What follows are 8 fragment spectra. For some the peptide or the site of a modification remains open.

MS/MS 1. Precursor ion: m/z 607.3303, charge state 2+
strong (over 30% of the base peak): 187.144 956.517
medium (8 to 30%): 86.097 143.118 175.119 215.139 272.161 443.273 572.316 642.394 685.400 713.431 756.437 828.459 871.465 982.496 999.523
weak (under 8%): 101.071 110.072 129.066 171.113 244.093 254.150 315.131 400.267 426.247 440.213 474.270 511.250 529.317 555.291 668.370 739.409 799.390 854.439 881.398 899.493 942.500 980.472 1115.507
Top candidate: TLGADALEPK(carb)R (prob. 0.85); else other (prob. 0.15)
Error: -0.2 ppm
Observed mass: 1212.646 Da
Order taken from the database: T1-L2, P9-K10
Fragment annotation: y1 175.119; y3 443.273; y4 572.316; y5 685.400; y6 756.437; y7 871.465; y8 942.500; y9 999.523; b2 215.139; b3 272.161; y3-NH3 426.247; y4-NH3 555.291; y5-NH3 668.370; y6-NH3 739.409; y7-NH3 854.439; y9-NH3 982.496; b3-H2O 254.150; b5-H2O 440.213; b6-H2O 511.250; a2 187.144; int GA-CO 101.071; int GA 129.066; int LG-CO 143.118; int LG 171.113; int GAD 244.093; int GADA 315.131; immonium L/I 86.097

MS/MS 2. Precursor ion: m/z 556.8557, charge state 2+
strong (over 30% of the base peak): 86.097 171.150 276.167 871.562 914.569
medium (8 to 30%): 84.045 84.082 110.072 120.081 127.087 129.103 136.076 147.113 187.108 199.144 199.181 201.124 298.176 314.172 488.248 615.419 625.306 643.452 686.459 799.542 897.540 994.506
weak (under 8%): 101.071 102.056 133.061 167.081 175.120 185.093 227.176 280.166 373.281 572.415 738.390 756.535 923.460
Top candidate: VVDLAAK(carb)LLK (prob. 0.90)
Error: +0.3 ppm
Observed mass: 1111.697 Da
Order taken from the database: A6-K7
Fragment annotation: y1 147.113; y3 373.281; y5 615.419; y6 686.459; y7 799.542; y8 914.569; b2 199.144; b3 314.172; y1-H2O 129.103; y8-NH3 897.540; a2 171.150; int LL-CO 199.181; int LL 227.176; immonium K-NH3 84.082; immonium L/I 86.097

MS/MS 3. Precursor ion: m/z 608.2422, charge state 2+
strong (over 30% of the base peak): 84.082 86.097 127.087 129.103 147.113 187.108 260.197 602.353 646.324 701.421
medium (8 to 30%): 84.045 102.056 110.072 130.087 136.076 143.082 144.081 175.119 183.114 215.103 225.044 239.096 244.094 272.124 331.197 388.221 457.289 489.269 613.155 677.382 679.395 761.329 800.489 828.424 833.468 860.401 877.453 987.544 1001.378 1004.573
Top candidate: DVESDPC(cam)EIK, carrying an aluminium ion in place of three protons (+23.958 Da) at an undetermined site (prob. 0.40); else other (prob. 0.60)
Observed mass: 1214.470 Da
Fragment annotation: y1 147.113; y2 260.197; y5 646.324; y8 1001.378; b2 215.103; y1-H2O 129.103; y1-NH3 130.087; a2 187.108; immonium E-H2O 84.045; immonium K-NH3 84.082; immonium L/I 86.097; immonium E 102.056

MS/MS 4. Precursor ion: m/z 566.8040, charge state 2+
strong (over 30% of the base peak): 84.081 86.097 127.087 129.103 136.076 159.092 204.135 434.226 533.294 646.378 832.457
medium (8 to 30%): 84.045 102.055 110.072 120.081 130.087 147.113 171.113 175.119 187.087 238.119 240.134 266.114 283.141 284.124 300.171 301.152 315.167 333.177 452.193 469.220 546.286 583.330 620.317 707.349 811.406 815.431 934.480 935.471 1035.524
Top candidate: EK(carb)WLVTEGK (prob. 0.85); else other (prob. 0.15)
Error: +0.9 ppm
Observed mass: 1131.593 Da
Order taken from the database: E1-K2
Fragment annotation: y1 147.113; y2 204.135; y3 333.177; y4 434.226; y5 533.294; y6 646.378; y7 832.457; b2 301.152; y1-H2O 129.103; y1-NH3 130.087; y3-H2O 315.167; y7-NH3 815.431; b2-H2O 283.141; b2-NH3 284.124; b3-H2O 469.220; a1 102.055; int WL 300.171; immonium E-H2O 84.045; immonium K-NH3 84.081; immonium L/I 86.097; immonium W 159.092

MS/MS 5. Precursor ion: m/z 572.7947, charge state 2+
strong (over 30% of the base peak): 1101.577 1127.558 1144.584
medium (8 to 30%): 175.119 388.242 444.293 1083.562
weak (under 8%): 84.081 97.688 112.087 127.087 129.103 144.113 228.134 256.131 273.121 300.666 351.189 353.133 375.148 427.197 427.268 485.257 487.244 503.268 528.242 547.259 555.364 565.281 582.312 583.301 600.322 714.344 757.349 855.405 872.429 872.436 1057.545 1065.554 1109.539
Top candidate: K(carb)TGNTPDGRR (prob. 0.80); else (carb)-KTGNTPDGRR (prob. 0.05)
The site of the modification is ambiguous.
Observed mass: 1143.575 Da
Fragment annotation, assuming the first: y1 175.119; y3 388.242; y4 503.268; y5 600.322; y5 2+ 300.666; y6 2+ 351.189; y8 872.436; y9 2+ 487.244; b7 757.349; y4-H2O 485.257; y5-H2O 582.312; y5-NH3 583.301; y8-NH3 855.405; b2-NH3 256.131; b4-NH3 427.197; b5-NH3 528.242; a1 144.113; prec 1144.584; immonium R-NH3 112.087

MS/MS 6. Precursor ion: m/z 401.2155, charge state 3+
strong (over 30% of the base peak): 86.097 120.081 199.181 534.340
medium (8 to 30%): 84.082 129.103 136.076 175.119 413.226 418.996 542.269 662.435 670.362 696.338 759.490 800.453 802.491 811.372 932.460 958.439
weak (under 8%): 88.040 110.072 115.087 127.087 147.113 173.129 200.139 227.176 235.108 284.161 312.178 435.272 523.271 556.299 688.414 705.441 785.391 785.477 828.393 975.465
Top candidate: (carb)-LIFDKETHR (prob. 0.60); else LIFDK(carb)ETHR (prob. 0.15); else other (prob. 0.25)
The site of the modification is ambiguous.
Observed mass: 1200.625 Da
Fragment annotation, assuming the first: y1 175.119; y2 312.178; y3 413.226; y4 542.269; y5 670.362; y6 785.391; y7 932.460; y8 2+ 523.271; a1 129.103; immonium K-NH3 84.082; immonium L/I 86.097; immonium D 88.040; immonium H 110.072; immonium F 120.081

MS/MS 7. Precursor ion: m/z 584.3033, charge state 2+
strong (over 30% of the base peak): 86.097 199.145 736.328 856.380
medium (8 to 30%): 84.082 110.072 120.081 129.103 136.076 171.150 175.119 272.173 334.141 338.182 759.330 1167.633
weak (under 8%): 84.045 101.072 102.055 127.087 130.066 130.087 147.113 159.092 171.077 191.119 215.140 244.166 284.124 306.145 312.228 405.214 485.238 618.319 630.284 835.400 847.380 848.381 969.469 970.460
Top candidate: VVLPEGDE(cam)PR (prob. 0.40); else VVLPEGD(cam)EPR (prob. 0.35); else other (prob. 0.25)
The site of the modification is ambiguous.
Observed mass: 1166.592 Da
Fragment annotation, assuming the first: y1 175.119; y2 272.173; y5 630.284; y6 759.330; y7 856.380; y8 969.469; y8 2+ 485.238; b2 199.145; b3 312.228; a2 171.150; int E(cam)P 284.124; immonium E-H2O 84.045; immonium L/I 86.097; immonium E 102.055

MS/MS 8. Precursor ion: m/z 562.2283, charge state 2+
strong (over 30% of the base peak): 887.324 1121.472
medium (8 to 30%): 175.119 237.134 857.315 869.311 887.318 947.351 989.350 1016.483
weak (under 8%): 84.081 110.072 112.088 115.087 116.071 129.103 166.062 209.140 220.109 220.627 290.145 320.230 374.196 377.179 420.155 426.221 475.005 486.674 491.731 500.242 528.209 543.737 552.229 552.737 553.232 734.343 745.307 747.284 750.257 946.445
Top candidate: VHHAYDSDR and an aluminium ion in place of three protons (+23.958 Da), position not fixed by the fragments (prob. 0.90)
Observed mass: 1122.442 Da
Fragment annotation: y1 175.119; y2 290.145; y3 377.179; y6 750.257; y7 887.324; b2 237.134; b3 374.196; b6 747.284; y7-H2O 869.311; a2 209.140; prec-H2O 2+ 553.232; immonium H 110.072; immonium R-NH3 112.088

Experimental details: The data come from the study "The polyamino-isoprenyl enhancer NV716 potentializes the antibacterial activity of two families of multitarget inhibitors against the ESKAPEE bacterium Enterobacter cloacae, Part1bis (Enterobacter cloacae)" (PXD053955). In terms of species, the sample is from Enterobacter cloacae. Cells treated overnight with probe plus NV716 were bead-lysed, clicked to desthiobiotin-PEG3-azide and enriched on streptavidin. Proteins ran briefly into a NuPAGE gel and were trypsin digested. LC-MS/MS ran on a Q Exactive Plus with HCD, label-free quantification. Peptides were produced with trypsin as the protease. These spectra were measured on Q Exactive Plus. Fragment m/z values are singly charged equivalents where a charge could be assigned, and as recorded otherwise.